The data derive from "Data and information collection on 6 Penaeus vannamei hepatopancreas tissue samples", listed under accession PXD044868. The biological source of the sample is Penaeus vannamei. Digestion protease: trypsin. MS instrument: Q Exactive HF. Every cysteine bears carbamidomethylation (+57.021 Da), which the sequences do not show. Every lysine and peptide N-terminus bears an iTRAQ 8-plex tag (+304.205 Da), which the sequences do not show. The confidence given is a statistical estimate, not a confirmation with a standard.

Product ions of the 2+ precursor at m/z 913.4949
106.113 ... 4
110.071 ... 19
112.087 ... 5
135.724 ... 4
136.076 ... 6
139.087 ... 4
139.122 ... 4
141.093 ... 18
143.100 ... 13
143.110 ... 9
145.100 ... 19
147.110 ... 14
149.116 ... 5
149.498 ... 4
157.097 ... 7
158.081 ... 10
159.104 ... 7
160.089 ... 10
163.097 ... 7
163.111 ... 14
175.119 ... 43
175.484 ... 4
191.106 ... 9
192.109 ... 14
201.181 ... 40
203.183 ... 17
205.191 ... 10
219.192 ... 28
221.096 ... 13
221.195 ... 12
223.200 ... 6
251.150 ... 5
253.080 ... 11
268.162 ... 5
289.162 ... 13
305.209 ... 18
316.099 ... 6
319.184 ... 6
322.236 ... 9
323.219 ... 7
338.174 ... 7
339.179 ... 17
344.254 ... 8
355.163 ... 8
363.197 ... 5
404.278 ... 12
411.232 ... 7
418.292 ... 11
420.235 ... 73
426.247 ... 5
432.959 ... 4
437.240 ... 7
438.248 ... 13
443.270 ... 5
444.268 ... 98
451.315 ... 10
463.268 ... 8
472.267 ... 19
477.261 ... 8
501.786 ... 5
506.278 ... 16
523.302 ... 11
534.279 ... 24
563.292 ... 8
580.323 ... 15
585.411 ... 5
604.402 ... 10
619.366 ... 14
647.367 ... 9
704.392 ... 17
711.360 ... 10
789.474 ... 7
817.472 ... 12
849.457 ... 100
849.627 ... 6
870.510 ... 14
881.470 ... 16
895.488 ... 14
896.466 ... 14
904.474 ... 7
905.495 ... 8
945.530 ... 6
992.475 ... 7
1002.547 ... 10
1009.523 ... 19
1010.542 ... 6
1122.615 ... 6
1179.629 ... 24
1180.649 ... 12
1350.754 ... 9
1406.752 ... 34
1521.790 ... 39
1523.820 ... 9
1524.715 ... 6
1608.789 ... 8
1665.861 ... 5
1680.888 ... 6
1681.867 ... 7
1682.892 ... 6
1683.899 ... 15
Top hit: DGGIGIQGIMGPPGPR
Conf.: 99%
Chemical formula: C72[13C]7H132N23[15N]O23S
Calculated mass: 1824.9823 Da
Cleavages seen: 13 of 15
From protein: Fibril-forming collagen alpha chain-like (C7M84_006818, A0A423TE44)
Position in protein: 1370-1385
Taxon: Penaeus vannamei
Measured neutral mass: 1824.975 Da
Order taken from the database: P13-P15
Annotated peaks: 112.087 [imm(R-NH3)], 175.119 [y(1)], 420.235 [b(1)], 426.247 [y(4)], 477.261 [b(2)], 506.278 [a(3)], 523.302 [y(5)], 534.279 [b(3)], 563.292 [y(6)-NH3], 580.323 [y(6)], 647.367 [b(4)], 704.392 [b(5)], 711.360 [y(7)], 789.474 [a(6)], 817.472 [b(6)], 881.470 [y(9)], 945.530 [b(7)], 1002.547 [b(8)], 1009.523 [y(10)], 1122.615 [y(11)], 1179.629 [y(12)], 1406.752 [y(15)]